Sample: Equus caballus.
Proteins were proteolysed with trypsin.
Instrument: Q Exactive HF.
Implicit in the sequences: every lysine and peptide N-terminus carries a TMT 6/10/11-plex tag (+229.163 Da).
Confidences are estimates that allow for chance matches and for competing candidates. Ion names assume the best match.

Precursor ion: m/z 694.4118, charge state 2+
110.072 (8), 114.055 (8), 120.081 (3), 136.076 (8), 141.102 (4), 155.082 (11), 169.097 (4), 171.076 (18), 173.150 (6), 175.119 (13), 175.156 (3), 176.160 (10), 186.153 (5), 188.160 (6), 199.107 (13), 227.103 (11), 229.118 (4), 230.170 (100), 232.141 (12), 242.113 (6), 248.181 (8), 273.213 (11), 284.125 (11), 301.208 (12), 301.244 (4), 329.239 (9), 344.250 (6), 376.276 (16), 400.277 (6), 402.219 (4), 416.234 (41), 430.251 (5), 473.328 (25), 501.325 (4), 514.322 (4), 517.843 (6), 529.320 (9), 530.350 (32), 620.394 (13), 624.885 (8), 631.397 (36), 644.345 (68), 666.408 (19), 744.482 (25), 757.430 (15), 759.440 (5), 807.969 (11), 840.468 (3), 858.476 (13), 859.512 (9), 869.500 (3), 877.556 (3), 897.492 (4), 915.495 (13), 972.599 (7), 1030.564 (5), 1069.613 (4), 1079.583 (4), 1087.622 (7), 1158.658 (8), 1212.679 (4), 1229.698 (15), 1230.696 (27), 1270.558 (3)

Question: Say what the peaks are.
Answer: 230.170 whole tag; 644.345 b4; 416.234 b2; 631.397 y4; 530.350 y3; 744.482 y5; 473.328 y2; 376.276 y1; 757.430 b5; 858.476 b6; 915.495 b7; 301.208 b1; 273.213 a1; 155.082 internal-GP; 859.512 y6; 529.320 b3; 972.599 y7; 1087.622 y8; 897.492 b7-H2O; 1069.613 y8-H2O; 229.118 internal-DI; 501.325 a3; 840.468 b6-H2O

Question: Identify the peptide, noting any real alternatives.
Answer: ADIDITGPK
Match probability: 99%

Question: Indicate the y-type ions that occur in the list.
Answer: y1, y2, y3, y4, y5, y6, y7 and y8.

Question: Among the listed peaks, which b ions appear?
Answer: b1, b2, b3, b4, b5, b6 and b7.

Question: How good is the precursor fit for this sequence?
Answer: Compared with the calculated m/z (694.4135), the error amounts to -2.4 ppm.

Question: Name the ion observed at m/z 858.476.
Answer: You are looking at b6 at m/z 858.476, which corresponds to the first 6 residues (ADIDIT), charge 1+.